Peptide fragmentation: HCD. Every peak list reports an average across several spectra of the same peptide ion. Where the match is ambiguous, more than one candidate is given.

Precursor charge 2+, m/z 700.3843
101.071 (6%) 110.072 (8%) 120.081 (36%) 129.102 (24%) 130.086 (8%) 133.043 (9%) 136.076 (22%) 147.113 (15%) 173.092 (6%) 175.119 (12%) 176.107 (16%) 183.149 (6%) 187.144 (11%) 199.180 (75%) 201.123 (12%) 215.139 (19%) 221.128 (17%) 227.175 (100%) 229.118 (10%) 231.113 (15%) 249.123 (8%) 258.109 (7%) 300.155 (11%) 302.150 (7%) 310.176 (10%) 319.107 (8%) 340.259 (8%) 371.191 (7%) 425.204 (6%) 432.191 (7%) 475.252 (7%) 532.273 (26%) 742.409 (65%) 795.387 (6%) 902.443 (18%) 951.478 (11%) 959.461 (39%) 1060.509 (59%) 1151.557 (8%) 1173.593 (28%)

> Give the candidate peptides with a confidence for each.
ILITGC[Carbamidomethyl]PIGGAAEK (confidence 99%)

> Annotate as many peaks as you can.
[(129.102, "y1-H2O+"), (130.086, "y1-NH3+"), (133.043, "imm(C(cam))"), (147.113, "y1+"), (187.144, "int(IT-CO)"), (199.180, "a2+"), (215.139, "int(IT)"), (227.175, "b2+"), (319.107, "int(TGC[Carbamidomethyl])"), (340.259, "b3+"), (432.191, "int(ITGC[Carbamidomethyl])"), (475.252, "y5+"), (532.273, "y6+"), (742.409, "y8+"), (902.443, "y9+"), (959.461, "y10+"), (1060.509, "y11+"), (1173.593, "y12+")]

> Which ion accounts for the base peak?
The ion observed at m/z 227.175 is b2+. It represents the first 2 residues (IL), charge 1+.

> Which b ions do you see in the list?
b2 and b3.

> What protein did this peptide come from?
Putative dehydratase subunit YjiM (yjiM, P39384), residues 242 to 255.

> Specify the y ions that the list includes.
y1, y5, y6, y8, y9, y10, y11 and y12.